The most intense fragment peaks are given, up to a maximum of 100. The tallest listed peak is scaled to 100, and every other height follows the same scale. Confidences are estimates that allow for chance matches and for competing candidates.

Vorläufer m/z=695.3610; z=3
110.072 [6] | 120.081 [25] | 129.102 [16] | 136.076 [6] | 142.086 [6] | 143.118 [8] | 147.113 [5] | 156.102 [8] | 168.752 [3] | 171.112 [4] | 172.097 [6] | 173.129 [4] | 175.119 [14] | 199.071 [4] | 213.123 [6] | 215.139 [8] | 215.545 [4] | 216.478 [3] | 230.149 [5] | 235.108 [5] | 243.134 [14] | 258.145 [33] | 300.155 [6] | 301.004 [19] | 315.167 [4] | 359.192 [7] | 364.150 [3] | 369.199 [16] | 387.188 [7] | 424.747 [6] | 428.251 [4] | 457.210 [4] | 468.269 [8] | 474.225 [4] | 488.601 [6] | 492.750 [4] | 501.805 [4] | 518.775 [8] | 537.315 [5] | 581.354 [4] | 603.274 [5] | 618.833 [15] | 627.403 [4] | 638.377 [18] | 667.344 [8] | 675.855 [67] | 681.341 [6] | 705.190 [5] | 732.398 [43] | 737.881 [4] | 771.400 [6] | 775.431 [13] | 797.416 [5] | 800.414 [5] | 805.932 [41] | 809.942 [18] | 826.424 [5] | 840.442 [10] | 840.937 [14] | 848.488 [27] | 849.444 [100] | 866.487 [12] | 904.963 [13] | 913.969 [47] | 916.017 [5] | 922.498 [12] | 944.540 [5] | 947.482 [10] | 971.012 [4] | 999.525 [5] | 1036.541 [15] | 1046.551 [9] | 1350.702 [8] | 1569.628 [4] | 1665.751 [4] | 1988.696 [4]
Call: SGLESFINK[+72.0211]NFHGLVGHR (strong, 90%)
Mass error: +0.6 ppm | Precursor neutral mass: 2083.061 Da
Assignments: y1+ 175.119, y3+ 369.199, y4+ 468.269, y5+ 581.354, y6+ 638.377, y7+ 775.431, y8+ 922.498, y9+ 1036.541, y9++ 518.775, y10++ 618.833, y11+ 1350.702, y11++ 675.855, y12++ 732.398, y13++ 805.932, y14++ 849.444, y15++ 913.969, b3+ 258.145, b4+ 387.188, y11-NH3++ 667.344, y13-NH3++ 797.416, y14-H2O++ 840.442, y14-NH3++ 840.937, y15-H2O++ 904.963, b6-H2O+ 603.274, a3+ 230.149, a4+ 359.192, GL-CO internal 143.118, GL internal 171.112, LE-CO internal 215.139, SF internal 235.108, LE internal 243.134, GLE internal 300.155, NK[+72.0211] internal 315.167, ESF internal 364.150, INK[+72.0211] internal 428.251, Imm-H 110.072, Imm-F 120.081

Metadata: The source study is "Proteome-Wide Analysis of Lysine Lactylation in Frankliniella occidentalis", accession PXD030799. Origin (species): Frankliniella sp. BIOUG14947-G11. Survey of lysine lactylation across the proteome of the western flower thrips, a vector of plant viruses. Whole thrips proteins were digested and lactylated peptides were enriched with an anti-lactyllysine antibody; there are no experimental groups. Recorded for this sample: material: whole insect; extract: anti-lactyllysine immunoaffinity enrichment. The proteins had been digested by trypsin. Fragment spectra were generated by HCD and measured on Q Exactive HF.